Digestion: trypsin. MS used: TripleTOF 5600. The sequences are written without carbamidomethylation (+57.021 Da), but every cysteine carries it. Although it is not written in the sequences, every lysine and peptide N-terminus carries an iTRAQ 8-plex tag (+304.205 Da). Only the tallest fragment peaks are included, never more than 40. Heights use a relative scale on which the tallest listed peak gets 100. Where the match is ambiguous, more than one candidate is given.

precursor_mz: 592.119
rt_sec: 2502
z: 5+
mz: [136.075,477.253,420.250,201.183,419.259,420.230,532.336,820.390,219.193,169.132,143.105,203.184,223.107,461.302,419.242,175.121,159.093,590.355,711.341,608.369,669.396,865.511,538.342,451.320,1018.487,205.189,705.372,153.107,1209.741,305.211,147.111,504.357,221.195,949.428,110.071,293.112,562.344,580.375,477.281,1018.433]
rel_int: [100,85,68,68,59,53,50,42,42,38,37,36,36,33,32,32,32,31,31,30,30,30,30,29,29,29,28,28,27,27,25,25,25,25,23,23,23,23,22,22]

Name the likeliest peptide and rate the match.
1. DGIDDESYEAIFKPVMSK (very strong)

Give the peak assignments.
136.075 (immonium Y), 305.211 (intact tag), 451.320 (y1), 477.253 (b2), 538.342 (y2), 562.344 (a3), 590.355 (b3), 669.396 (y3), 705.372 (b4), 820.390 (b5), 865.511 (y5), 949.428 (b6)

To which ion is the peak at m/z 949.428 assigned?
The ion observed at m/z 949.428 is b6. It represents the first 6 residues (DGIDDE), charge 1+.